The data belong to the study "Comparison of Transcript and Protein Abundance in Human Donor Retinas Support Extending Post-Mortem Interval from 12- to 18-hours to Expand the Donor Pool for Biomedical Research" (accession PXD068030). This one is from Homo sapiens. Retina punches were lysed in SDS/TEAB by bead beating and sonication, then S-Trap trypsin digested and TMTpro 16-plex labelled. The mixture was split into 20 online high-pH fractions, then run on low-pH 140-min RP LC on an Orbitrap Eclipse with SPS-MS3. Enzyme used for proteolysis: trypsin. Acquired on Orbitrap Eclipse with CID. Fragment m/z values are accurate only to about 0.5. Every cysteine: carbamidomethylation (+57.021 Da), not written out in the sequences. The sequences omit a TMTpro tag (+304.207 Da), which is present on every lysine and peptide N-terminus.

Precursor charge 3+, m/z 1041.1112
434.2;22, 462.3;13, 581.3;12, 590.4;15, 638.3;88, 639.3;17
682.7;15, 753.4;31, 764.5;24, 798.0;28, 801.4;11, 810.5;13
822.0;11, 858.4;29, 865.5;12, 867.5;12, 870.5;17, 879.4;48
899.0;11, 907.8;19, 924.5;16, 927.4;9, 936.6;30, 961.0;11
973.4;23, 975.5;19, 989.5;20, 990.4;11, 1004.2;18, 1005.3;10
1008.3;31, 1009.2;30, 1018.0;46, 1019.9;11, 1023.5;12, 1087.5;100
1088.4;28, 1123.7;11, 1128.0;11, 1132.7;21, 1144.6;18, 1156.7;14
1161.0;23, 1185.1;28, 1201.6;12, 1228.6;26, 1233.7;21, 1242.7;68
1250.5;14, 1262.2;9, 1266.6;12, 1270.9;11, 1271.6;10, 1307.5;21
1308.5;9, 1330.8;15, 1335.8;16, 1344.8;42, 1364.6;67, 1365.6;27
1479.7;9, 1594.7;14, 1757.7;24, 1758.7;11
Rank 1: R[Deamidated]GAYGGGYGGYDDYGGYNDGYGFGSDR - fairly high
Mods: citrullination on R1 | Calculated mass: 3120.3083 Da | Share of listed intensity explained: 86% | Cleavages seen: 20 of 26 | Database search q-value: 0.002 | Taxon: Homo sapiens | Measured neutral mass: 3120.312 Da | Order not shown by the fragments: G2-A3, Y8-G9, Y11-D12, G24-R27
Ion assignments: 434.2 = y4+; 581.3 = y5+; 638.3 = y6+; 801.4 = y7+; 858.4 = y8+; 973.4 = y9+; 1087.5 = y10+; 1250.5 = y11+; 1307.5 = y12+; 1364.6 = y13+; 764.5 = y14++; 822.0 = y15++; 961.0 = y17++; 989.5 = y18++; 1128.0 = y21++; 1156.7 = y22++; 1185.1 = y23++; 1266.6 = y24++; 1330.8 = y26++; 462.3 = b1+; 590.4 = b3+; 753.4 = b4+; 810.5 = b5+; 867.5 = b6+; 924.5 = b7+; 1144.6 = b9+; 1201.6 = b10+; 1479.7 = b12+; 1594.7 = b13+; 798.0 = b13++; 907.8 = b15++; 936.6 = b16++; 1132.7 = b19++; 1161.0 = b20++; 1242.7 = b21++; 1270.9 = b22++; 1344.8 = b23++; 899.0 = b15-H2O++; 927.4 = b16-H2O++; 1123.7 = b19-H2O++; 1233.7 = b21-H2O++; 1262.2 = b22-H2O++; 1335.8 = b23-H2O++; 682.7 = y13++ or b11++; 870.5 = b14-H2O++ or y16-H2O++; 879.4 = y16++ or b14++; 1018.0 = y19++ or b17++; 1757.7 = y16+ or b14+; 639.3 = y6+ iso1; 1088.4 = y10+ iso1; 1308.5 = y12+ iso1; 1365.6 = y13+ iso1